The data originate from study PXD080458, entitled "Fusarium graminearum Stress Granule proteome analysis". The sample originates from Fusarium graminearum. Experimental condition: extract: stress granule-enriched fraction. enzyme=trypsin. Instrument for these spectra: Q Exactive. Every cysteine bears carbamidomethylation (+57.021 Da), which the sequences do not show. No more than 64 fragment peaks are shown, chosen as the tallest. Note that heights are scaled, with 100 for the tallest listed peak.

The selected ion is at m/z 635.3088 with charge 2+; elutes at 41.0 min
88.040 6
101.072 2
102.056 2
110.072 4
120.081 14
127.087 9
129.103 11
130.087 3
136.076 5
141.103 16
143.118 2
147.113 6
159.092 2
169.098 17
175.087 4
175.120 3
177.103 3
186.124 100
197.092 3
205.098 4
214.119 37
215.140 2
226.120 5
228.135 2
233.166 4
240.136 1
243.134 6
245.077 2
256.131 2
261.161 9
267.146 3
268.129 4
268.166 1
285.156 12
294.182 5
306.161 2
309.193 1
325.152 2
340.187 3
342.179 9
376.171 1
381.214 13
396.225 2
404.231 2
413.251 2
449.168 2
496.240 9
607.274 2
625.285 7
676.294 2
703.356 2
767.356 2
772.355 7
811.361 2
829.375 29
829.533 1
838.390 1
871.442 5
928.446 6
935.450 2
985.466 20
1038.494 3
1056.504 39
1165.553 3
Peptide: NVAGVGFEDSFK
Confidence: very high
Not ruled out: none close
Modified residues: none; Elemental formula: C57H84N14O19; Matched intensity: 74%; Backbone bonds with an ion: 10 of 11; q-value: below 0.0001; Measured neutral mass: 1268.603 Da; Stretches of unproven order: N1-V2
What each peak is: 88.04 [D immonium], 102.06 [E immonium], 120.08 [F immonium], 129.10 [y1-18], 130.09 [y1-17], 147.11 [y1], 177.10 [int. GF-28], 186.12 [a2], 197.09 [b2-17], 205.10 [int. GF], 214.12 [b2], 228.14 [int. VAG], 245.08 [int. ED], 267.15 [b3-18], 268.13 [b3-17], 285.16 [b3], 294.18 [y2], 325.15 [b4-17], 342.18 [b4], 381.21 [y3], 449.17 [int. GFED], 496.24 [y4], 607.27 [y5-18], 625.29 [y5], 772.36 [y6], 811.36 [y7-18], 829.38 [y7], 928.45 [y8], 985.47 [y9], 1038.49 [y10-18], 1056.50 [y10]